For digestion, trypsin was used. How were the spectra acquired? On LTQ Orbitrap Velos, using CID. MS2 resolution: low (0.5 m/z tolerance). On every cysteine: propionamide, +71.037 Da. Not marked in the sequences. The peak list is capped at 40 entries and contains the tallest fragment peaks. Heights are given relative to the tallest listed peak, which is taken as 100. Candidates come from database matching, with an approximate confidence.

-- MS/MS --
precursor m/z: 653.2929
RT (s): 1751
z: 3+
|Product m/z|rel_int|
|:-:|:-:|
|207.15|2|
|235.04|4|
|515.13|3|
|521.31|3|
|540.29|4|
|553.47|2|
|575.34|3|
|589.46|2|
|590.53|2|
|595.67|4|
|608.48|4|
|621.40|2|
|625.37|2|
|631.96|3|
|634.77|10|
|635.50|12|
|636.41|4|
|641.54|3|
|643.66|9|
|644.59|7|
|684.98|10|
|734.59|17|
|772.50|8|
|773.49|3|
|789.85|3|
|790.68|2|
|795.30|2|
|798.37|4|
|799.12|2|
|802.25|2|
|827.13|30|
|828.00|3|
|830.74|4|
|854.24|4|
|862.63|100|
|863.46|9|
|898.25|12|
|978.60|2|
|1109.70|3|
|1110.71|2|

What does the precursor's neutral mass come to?
With 1.00728 as the proton mass, (m/z − 1.00728) × 3 = 1956.857 Da.

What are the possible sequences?
1) YAAGQVSTHDM[+15.9949]LDYQDK: near certain, 99%

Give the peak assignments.
641.54: y(10)++, 684.98: y(11)++, 734.59: y(12)++, 798.37: y(13)++, 827.13: y(14)++, 862.63: y(15)++, 898.25: y(16)++, 235.04: b(2), 207.15: a(2)